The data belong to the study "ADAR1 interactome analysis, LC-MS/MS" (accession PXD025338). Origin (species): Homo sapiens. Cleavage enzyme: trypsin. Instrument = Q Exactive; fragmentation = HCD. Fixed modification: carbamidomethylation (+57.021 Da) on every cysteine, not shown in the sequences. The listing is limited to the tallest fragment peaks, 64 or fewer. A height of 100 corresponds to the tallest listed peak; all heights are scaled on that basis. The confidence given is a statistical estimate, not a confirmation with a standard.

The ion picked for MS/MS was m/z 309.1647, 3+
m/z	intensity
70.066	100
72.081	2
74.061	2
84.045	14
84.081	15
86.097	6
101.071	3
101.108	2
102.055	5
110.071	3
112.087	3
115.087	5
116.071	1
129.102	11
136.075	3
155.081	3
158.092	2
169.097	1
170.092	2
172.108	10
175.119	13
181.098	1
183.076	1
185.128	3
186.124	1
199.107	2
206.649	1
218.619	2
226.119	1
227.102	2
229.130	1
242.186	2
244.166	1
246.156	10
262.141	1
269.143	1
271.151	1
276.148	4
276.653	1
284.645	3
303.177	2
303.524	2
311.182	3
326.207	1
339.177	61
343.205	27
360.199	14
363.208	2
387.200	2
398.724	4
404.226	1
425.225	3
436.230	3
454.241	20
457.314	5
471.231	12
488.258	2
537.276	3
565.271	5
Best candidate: EARPEPAR (prob. 90%)
Molecular formula: C38H64N14O13; Monoisotopic mass: 924.4777 Da; Share of listed intensity explained: 71%; From protein: Double-stranded RNA-specific adenosine deaminase (ADAR, P55265); Protein positions: 424-431; Species: Homo sapiens; Measured neutral mass: 924.472 Da; Specificity: one end was not made by the enzyme; Stretches of unproven order: R3-P4
Ion assignments: {"imm. P": 70.066, "b_3-H2O": 339.177, "y_3": 343.205, "b_4": 454.241, "imm. E-H2O": 84.045, "y_1": 175.119, "y_3++": 172.108, "y_2": 246.156, "a_1": 102.055, "b_5-H2O": 565.271, "y_7++": 398.724, "y_5-H2O++": 276.148, "b_4-H2O": 436.230, "imm. R-NH3": 112.087, "y_6++": 363.208, "y_1-NH3": 158.092, "PE-CO internal": 199.107, "b_3-H2O++": 170.092, "b_4-H2O++": 218.619, "PE internal": 227.102, "b_2-H2O": 183.076, "PA internal": 169.097, "y_2-NH3": 229.130}